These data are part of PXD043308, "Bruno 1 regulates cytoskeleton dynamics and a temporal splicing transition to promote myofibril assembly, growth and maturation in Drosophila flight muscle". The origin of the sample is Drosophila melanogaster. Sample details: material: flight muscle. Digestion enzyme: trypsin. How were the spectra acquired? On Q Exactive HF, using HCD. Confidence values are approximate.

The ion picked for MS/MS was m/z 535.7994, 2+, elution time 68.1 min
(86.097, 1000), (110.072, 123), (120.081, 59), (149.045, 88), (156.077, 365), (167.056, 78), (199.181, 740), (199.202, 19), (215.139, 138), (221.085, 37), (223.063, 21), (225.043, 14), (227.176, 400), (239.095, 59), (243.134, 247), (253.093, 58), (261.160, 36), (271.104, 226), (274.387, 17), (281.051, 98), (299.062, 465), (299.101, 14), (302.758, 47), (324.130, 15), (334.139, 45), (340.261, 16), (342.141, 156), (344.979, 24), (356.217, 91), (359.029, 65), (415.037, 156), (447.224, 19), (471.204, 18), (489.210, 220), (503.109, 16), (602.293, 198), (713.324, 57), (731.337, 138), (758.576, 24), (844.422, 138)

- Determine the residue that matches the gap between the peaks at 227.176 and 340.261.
  The gap amounts to 113.085; the matching residue is leucine or isoleucine (L/I) at residue mass 113.084.

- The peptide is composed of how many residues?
  It has 9 residues.

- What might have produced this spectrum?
  LLIEIFADH
Estimated confidence: very high

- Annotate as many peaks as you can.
  156.08  y1
271.10  y2
342.14  y3
489.21  y4
602.29  y5
731.34  y6
844.42  y7
227.18  b2
340.26  b3
253.09  y2-18
324.13  y3-18
471.20  y4-18
713.32  y6-18
199.18  a2
215.14  internal IE-28
243.13  internal IE
261.16  internal IF
334.14  internal FAD
356.22  internal LIE
447.22  internal IFAD
86.10  immonium L/I
110.07  immonium H
120.08  immonium F

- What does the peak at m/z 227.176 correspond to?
  The signal at m/z 227.176 is annotated b2: the first 2 residues (LL), charge 1+.

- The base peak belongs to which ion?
  m/z 86.097, ion immonium L/I, the immonium ion of leucine or isoleucine.

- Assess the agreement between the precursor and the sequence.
  Calculation gives m/z 535.7977, hence an error of +3.2 ppm.

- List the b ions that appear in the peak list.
  b2 and b3.